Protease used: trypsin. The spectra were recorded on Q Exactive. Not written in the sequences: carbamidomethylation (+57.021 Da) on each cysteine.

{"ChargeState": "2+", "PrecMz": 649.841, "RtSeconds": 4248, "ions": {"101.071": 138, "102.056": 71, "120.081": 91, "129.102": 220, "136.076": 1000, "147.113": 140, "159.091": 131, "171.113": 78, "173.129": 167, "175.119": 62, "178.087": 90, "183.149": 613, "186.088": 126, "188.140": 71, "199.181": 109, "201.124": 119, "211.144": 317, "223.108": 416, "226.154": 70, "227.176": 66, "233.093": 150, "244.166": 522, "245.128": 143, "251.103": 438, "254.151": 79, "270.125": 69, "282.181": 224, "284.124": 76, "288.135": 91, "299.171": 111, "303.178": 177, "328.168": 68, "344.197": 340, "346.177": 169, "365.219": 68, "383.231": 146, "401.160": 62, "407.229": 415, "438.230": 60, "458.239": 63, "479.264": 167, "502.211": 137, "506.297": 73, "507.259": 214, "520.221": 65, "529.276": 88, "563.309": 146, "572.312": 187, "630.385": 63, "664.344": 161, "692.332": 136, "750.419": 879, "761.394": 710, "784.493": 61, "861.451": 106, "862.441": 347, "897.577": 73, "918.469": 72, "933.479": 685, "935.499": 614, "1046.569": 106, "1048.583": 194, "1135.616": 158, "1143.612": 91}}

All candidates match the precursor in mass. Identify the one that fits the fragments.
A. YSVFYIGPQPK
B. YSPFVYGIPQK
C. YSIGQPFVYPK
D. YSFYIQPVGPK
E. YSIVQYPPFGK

C, which is YSIGQPFVYPK. Number of matched b and y ions: 5 for A, 4 for B, 9 for C, 5 for D and 5 for E.

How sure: confident, 99%
Annotation: 101.071 imm Q; 120.081 imm F; 129.102 y(1)-18; 136.076 imm Y; 147.113 y(1); 171.113 internal-IG; 173.129 internal-SI-28; 186.088 internal-GQ; 201.124 internal-SI; 223.108 a(2); 226.154 y(2)-18; 233.093 b(2)-18; 244.166 y(2); 245.128 internal-PF; 251.103 b(2); 299.171 internal-IGQ; 344.197 internal-PFV; 346.177 b(3)-18; 407.229 y(3); 506.297 y(4); 507.259 internal-PFVY; 750.419 y(6); 861.451 y(7)-17; 918.469 y(8)-17; 935.499 y(8); 1048.583 y(9); 1135.616 y(10)
Probable co-eluting peptide: GVPIATPVFDGAR (2+, m/z 650.35): 175.119 y(1); 254.151 b(3); 303.178 y(3); 664.344 y(6); 761.394 y(7); 862.441 y(8); 933.479 y(9); 1046.569 y(10); 1143.612 y(11)